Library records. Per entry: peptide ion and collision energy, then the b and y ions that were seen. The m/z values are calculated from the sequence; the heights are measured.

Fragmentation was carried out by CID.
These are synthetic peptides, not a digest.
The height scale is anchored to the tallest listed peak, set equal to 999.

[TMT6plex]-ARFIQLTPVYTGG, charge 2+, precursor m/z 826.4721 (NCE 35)
301.207	10	b1
397.172	50	y4
457.308	20	b2
479.805	50	b6++
530.329	240	b7++
578.856	100	b8++
593.293	270	y6
604.377	100	b3
628.390	879	b9++
676.372	50	y12++
694.341	100	y7
709.922	999	b10++
717.461	180	b4
760.445	729	b11++
788.956	170	b12++
807.425	10	y8
845.519	90	b5
935.483	20	y9
958.604	200	b6
1048.567	10	y10
1059.651	739	b7
1255.772	250	b9
1351.737	20	y12
1418.836	80	b10

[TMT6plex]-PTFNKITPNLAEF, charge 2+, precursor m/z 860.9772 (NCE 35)
479.250	30	y4
516.790	30	y9++
564.834	50	b8++
573.811	10	y10++
575.339	10	b3
593.293	30	y5
621.856	40	b9++
647.346	30	y11++
678.398	250	b10++
689.382	30	b4
690.346	310	y6
697.869	130	y12++
713.916	390	b11++
778.438	999	b12++
791.393	160	y7
817.477	130	b5
904.477	20	y8
930.561	300	b6
1031.609	490	b7
1032.572	290	y9
1242.704	20	b9
1394.731	130	y12
1426.826	10	b11

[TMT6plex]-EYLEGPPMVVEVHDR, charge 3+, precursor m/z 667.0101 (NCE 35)
214.106	10	y3++
263.640	20	y4++
290.146	40	y2
328.162	30	y5++
359.213	30	b1
377.696	80	y6++
427.205	220	y3
522.276	90	b2
526.273	230	y4
541.277	80	y9++
589.803	410	y10++
618.314	190	y11++
635.360	270	b3
655.316	220	y5
682.835	20	y12++
754.384	719	y6
764.403	390	b4
820.909	60	y14++
821.424	999	b5
853.453	320	y7
855.442	130	b13++
912.956	260	b14++
918.477	60	b6
984.493	110	y8
1081.546	420	y9
1146.570	160	b8
1178.599	30	y10
1235.620	10	y11
1245.639	70	b9
1344.707	10	b10

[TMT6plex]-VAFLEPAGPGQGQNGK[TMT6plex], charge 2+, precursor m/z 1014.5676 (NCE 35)
329.239	50	b1
376.276	50	y1
400.276	100	b2
433.297	40	y2
536.291	20	y9++
547.340	290	y3
620.336	40	y11++
660.428	280	b4
675.399	20	y4
732.420	130	y5
789.471	949	b5
860.479	40	y6
886.524	30	b6
917.500	40	y7
957.561	140	b7
1071.574	190	y9
1111.635	10	b9
1142.612	20	y10
1168.656	10	b10
1239.664	999	y11
1296.715	50	b11
1368.707	110	y12
1481.791	80	y13
1595.838	20	b14
1628.859	40	y14
1652.859	10	b15
1699.896	50	y15

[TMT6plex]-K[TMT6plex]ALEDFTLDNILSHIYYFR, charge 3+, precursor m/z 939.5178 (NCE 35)
322.187	51	y2
329.736	41	b2++
386.278	51	b3++
449.732	51	y6++
450.800	122	b4++
485.251	153	y3
493.248	51	y7++
508.313	999	b5++
549.790	102	y8++
581.847	194	b6++
587.428	71	b1
606.332	20	y9++
632.371	275	b7++
648.314	479	y4
658.465	41	b2
663.354	235	y10++
688.913	153	b8++
720.867	51	y11++
746.427	714	b9++
761.398	326	y5
771.549	41	b3
777.409	51	y12++
803.448	958	b10++
827.933	112	y13++
859.990	744	b11++
898.457	418	y6
900.592	133	b4
901.467	265	y14++
916.532	387	b12++
958.981	51	y15++
960.048	153	b13++
985.489	744	y7
1015.619	245	b5
1023.502	31	y16++
1028.578	184	b14++
1085.120	316	b15++
1098.573	816	y8
1115.563	51	y18++
1162.687	112	b6
1166.651	245	b16++
1211.657	133	y9
1248.183	71	b17++
1263.735	71	b7
1321.717	265	b18++
1325.700	255	y10
1376.819	41	b8
1440.727	194	y11
1491.846	184	b9
1553.811	61	y12
1605.889	20	b10
1654.859	31	y13
1718.973	31	b11
1801.927	61	y14
1832.057	20	b12
1919.089	20	b13

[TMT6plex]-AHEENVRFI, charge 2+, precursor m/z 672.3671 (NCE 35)
279.170	30	y2
301.207	170	b1
348.679	40	b4++
405.701	280	b5++
435.271	80	y3
438.266	190	b2
455.235	170	b6++
522.267	180	y8++
533.286	999	b7++
534.340	100	y4
567.309	350	b3
606.820	460	b8++
648.383	310	y5
696.351	270	b4
777.425	360	y6
810.394	170	b5
906.468	200	y7
909.463	150	b6
1043.527	380	y8

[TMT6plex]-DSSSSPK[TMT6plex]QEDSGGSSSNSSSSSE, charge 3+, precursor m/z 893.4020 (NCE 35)
322.124	30	y3
409.157	60	y4
496.189	30	y5
519.261	50	b3
574.322	280	b7++
583.221	90	y6
606.293	100	b4
638.351	350	b8++
693.325	150	b5
697.263	30	y7
702.872	270	b9++
760.386	440	b10++
784.296	130	y8
790.378	60	b6
803.902	739	b11++
832.412	559	b12++
860.923	999	b13++
871.328	240	y9
904.439	230	b14++
947.955	200	b15++
958.360	70	y10
991.471	140	b16++
993.440	420	y18++
1015.381	50	y11
1036.956	260	y19++
1048.493	519	b17++
1072.402	130	y12
1080.472	40	y20++
1092.009	500	b18++
1135.525	649	b19++
1159.435	50	y13
1167.504	20	y22++
1179.041	529	b20++
1222.557	130	b21++
1403.504	30	y15
1404.737	20	b9

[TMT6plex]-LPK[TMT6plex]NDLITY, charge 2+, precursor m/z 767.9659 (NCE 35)
283.129	10	y2
343.254	150	b1
456.308	30	b4++
513.821	999	b5++
570.363	470	b6++
626.905	799	b7++
677.429	220	b8++
797.565	40	b3
911.608	20	b4
1026.635	20	b5
1095.625	10	y7
1139.719	20	b6
1192.677	300	y8
1252.803	30	b7

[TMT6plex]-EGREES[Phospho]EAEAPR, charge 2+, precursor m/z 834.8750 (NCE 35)
272.172	270	y2
336.669	30	y6++
343.209	999	y3
359.213	689	b1
416.234	100	b2
420.168	160	y7++
472.251	220	y4
499.213	10	b6++
543.289	639	y5
549.211	270	y9++
563.734	180	b7++
572.335	450	b3
599.253	60	b8++
627.262	20	y10++
655.772	80	y11++
663.774	170	b9++
672.331	509	y6
699.293	420	b10++
701.378	749	b4
747.819	430	b11++
968.372	50	y8
997.419	30	b6
1097.415	10	y9
1126.462	120	b7
1197.499	130	b8
1253.516	30	y10
1310.537	260	y11
1326.541	509	b9
1397.578	410	b10
1494.631	30	b11

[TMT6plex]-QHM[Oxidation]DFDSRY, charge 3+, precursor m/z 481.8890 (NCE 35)
182.081	50	y1
248.147	350	b2++
321.665	430	b3++
338.182	40	y2
344.158	50	y5++
358.229	230	b1
379.179	709	b4++
401.672	30	y6++
425.214	999	y3
452.713	190	b5++
475.190	160	y7++
495.288	829	b2
510.226	759	b6++
540.241	370	y4
543.719	40	y8++
553.742	20	b7++
631.793	40	b8++
642.323	20	b3
687.310	420	y5
802.337	480	y6
949.372	60	y7